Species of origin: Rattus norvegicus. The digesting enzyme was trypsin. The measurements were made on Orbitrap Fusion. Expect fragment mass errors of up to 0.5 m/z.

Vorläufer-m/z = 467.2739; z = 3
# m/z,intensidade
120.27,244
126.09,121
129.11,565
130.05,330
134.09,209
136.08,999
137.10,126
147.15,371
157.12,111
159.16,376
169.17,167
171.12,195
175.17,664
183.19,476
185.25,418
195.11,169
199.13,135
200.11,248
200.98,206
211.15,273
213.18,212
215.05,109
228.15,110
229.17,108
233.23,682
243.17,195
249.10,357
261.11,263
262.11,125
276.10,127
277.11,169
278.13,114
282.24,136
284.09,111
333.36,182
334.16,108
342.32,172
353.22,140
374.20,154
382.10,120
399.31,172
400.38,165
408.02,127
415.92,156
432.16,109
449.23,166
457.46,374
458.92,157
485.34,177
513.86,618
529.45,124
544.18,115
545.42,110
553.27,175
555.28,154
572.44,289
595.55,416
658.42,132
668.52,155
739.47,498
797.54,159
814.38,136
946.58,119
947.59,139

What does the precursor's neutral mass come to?
In daltons, 1398.800, from (m/z − 1.00728) × 3.

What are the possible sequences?
LPYLVELSPGRR
Estimated probability: 99%
Close rivals: none close

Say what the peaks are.
136.08 is imm. Y | 175.17 is y1 | 183.19 is a2 | 211.15 is b2 | 374.20 is b3 | 408.02 is y7++ | 457.46 is y8++ | 485.34 is y4 | 513.86 is y9++ | 572.44 is y5 | 595.55 is y10++ | 814.38 is y7

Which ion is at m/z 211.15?
Assignment for m/z 211.15: b2, i.e. the first 2 residues (LP), charge 1+.

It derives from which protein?
Afadin (Afdn, O35889), residues 384 to 395; number of other genes with the same peptide: 1.

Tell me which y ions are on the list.
y1, y4, y5, y7, y8, y9 and y10.